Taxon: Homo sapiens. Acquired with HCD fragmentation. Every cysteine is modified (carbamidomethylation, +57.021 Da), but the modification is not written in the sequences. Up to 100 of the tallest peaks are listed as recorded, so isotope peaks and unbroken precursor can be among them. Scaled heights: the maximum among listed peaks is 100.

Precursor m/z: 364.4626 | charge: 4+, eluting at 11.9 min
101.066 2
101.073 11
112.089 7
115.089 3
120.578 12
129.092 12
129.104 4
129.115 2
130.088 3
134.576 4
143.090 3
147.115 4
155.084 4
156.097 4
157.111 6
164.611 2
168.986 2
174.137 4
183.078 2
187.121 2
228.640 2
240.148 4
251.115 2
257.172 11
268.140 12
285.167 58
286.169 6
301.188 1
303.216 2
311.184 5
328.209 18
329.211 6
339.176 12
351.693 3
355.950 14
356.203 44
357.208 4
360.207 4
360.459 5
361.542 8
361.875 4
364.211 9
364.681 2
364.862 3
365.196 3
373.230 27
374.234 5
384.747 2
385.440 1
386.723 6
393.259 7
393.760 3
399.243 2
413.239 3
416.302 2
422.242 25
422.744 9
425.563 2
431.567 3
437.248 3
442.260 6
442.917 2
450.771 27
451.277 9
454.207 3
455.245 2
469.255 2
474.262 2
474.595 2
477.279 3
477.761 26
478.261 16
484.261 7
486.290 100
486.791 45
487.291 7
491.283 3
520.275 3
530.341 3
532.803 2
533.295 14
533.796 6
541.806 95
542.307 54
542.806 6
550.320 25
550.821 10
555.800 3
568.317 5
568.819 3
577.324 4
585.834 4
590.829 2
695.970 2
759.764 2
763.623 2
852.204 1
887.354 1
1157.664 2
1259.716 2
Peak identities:
147.12 → y1 +K
303.22 → y2 +R
416.30 → y3 +L
530.34 → y4 +N
393.26 → y6^2+ +RV
450.77 → y7^2+ +D
486.29 → y8^2+ +A
550.32 → y9^2+ +Q
585.83 → y10^2+ +A
285.17 → b2 +RQ
143.09 → b2^2+
356.20 → b3 +A
484.26 → b4 +Q
520.28 → b9^2+
130.09 → y1-NH3
384.75 → y6-NH3^2+
442.26 → y7-NH3^2+
477.28 → y8-H2O^2+
541.81 → y9-NH3^2+
577.32 → y10-NH3^2+
268.14 → b2-NH3
134.58 → b2-NH3^2+
339.18 → b3-NH3
129.12 → a1
257.17 → a2
328.21 → a3
360.21 → parent-NH3^4+
286.17 → b2 iso1
329.21 → a3 iso1
357.21 → b3 iso1
360.46 → parent-NH3^4+ iso1
393.76 → y6^2+ iso1
451.28 → y7^2+ iso1
486.79 → y8^2+ iso1
487.29 → y8^2+ iso2
542.31 → y9-NH3^2+ iso1
542.81 → y9-NH3^2+ iso2
550.82 → y9^2+ iso1
Assignment: RQAQADRVNLRK
Estimated probability: 0.99
Modified residues: none | Calculated monoisotopic mass: 1453.8226 Da | Mass error: -0.9 ppm | Share of listed intensity explained: 65% | Bond coverage: 9 of 11 | Neutral mass: 1453.821 Da